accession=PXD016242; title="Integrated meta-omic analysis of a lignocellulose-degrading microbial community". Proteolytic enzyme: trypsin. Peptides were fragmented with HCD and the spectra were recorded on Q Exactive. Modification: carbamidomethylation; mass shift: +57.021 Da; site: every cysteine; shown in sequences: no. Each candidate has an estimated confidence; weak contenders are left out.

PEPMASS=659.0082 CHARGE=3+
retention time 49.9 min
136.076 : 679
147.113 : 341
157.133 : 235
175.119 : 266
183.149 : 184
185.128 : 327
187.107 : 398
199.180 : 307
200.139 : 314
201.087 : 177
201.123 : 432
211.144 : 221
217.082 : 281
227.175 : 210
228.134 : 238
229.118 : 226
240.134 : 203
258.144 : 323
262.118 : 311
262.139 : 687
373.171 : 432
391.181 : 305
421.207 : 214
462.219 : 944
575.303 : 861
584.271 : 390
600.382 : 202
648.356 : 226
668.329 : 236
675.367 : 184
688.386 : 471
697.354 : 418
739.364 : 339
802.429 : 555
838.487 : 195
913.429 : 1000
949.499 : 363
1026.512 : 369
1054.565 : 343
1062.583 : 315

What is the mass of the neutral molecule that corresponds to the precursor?
It comes to 1974.003 Da, via (m/z − 1.00728) × 3.

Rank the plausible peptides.
KEYYITDLFNLLAEDK
Reliability: high

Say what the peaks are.
Y immonium at 136.076 | y1 at 147.113 | internal-LA-CO at 157.133 | internal-LA at 185.128 | internal-LL-CO at 199.180 | internal-NL-CO at 200.139 | internal-AE at 201.087 | internal-DL-CO at 201.123 | internal-TD at 217.082 | internal-LL at 227.175 | internal-NL at 228.134 | internal-DL at 229.118 | b2-H2O at 240.134 | b2 at 258.144 | internal-FN at 262.118 | y2 at 262.139 | y3-H2O at 373.171 | y3 at 391.181 | b3 at 421.207 | y4 at 462.219 | y5 at 575.303 | b4 at 584.271 | y6 at 688.386 | b5 at 697.354 | y7 at 802.429 | b7 at 913.429 | y8 at 949.499 | b8 at 1026.512 | y9 at 1062.583